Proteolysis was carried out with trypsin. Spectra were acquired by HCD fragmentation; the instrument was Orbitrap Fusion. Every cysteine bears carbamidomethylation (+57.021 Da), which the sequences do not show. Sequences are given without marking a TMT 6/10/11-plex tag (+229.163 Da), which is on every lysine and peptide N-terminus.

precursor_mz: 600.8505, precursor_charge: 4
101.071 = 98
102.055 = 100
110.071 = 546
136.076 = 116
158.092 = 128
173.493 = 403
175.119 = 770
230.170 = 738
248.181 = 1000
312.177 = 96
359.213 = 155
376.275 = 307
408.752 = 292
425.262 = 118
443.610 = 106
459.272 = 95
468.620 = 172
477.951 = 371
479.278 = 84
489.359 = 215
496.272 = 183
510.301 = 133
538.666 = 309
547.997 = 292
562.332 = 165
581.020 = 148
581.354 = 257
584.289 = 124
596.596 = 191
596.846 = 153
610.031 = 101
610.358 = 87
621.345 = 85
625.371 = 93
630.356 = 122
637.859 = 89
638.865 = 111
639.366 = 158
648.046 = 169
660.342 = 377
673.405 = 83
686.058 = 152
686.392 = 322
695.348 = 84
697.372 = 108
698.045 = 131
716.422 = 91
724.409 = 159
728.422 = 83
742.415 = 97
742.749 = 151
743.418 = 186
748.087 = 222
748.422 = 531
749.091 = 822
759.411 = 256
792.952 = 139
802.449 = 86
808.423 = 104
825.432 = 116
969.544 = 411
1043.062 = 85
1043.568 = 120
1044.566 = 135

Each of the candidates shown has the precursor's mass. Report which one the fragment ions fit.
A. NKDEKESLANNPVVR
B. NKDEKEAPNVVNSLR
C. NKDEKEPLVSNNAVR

C.

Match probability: 0.99
Peak assignments: y1 = 175.119, y6 = 660.342, y7 = 759.411, y9 = 969.544, y11 2+ = 728.422, y12 2+ = 792.952, y14 3+ = 686.392, b3 2+ = 408.752, b6 2+ = 716.422, b6 3+ = 477.951, b7 3+ = 510.301, b8 3+ = 547.997, b9 3+ = 581.020, b10 3+ = 610.031, b11 3+ = 648.046, b12 3+ = 686.058, y1-NH3 = 158.092, p-NH3 4+ = 596.596, immonium E = 102.055, tag ion = 230.170, b9 3+ isotope = 581.354, p-NH3 4+ isotope = 596.846